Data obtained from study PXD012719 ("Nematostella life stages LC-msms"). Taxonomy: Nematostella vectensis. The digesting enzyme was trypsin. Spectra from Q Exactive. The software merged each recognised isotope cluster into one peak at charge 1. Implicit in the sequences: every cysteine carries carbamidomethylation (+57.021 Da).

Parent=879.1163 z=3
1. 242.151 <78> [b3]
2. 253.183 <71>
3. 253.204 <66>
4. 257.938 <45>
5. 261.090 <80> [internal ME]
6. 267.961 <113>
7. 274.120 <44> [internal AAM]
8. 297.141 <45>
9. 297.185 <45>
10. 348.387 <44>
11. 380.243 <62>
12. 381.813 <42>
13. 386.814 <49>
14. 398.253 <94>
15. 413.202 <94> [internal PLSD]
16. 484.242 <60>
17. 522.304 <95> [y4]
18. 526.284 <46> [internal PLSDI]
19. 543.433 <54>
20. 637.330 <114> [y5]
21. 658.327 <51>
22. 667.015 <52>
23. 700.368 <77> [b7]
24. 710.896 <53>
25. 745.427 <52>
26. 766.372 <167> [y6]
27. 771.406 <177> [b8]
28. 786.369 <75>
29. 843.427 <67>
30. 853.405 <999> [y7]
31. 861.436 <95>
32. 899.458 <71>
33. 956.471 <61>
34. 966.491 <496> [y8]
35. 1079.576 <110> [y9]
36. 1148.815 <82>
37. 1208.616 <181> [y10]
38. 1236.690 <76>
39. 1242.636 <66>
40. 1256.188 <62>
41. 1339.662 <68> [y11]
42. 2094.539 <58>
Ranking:
1. VAAMLDVAPLSDIMEILSEDTFVR, 0.90
Molecular formula: C116H191N27O38S2 | Theoretical neutral mass: 2634.3285 Da | Matched intensity: 62% | Bonds covered: 11 of 23 | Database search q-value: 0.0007 | Protein's organism: Nematostella vectensis